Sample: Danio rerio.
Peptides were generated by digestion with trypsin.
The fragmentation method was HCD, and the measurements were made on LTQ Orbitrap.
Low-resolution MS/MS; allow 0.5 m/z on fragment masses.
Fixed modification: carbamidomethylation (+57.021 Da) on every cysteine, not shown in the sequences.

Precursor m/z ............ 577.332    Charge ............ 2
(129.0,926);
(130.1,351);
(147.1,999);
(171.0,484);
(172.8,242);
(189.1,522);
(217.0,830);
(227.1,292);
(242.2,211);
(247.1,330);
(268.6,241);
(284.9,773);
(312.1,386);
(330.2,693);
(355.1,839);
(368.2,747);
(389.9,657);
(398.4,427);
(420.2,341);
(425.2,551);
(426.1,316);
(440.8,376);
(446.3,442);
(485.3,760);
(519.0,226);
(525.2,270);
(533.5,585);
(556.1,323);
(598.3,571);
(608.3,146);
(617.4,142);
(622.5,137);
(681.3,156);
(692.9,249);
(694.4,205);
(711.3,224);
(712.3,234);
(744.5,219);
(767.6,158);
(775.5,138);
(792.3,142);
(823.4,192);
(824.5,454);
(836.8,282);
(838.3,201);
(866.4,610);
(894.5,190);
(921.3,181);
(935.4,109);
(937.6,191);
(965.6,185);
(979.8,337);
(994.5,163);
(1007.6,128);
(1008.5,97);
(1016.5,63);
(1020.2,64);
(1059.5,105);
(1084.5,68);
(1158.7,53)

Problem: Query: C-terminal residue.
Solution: The residue is lysine (K).

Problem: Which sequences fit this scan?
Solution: {"TDLILIHSNK": "confident, 99%"}

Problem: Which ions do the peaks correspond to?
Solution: 129.0 y(1)-H2O; 147.1 y(1); 189.1 a(2); 217.0 b(2); 312.1 b(3)-H2O; 330.2 b(3); 425.2 b(4)-H2O; 485.3 y(4); 598.3 y(5); 694.4 y(6)-NH3; 711.3 y(6); 824.5 y(7); 937.6 y(8); 1007.6 b(9); 1008.5 b(9) isotope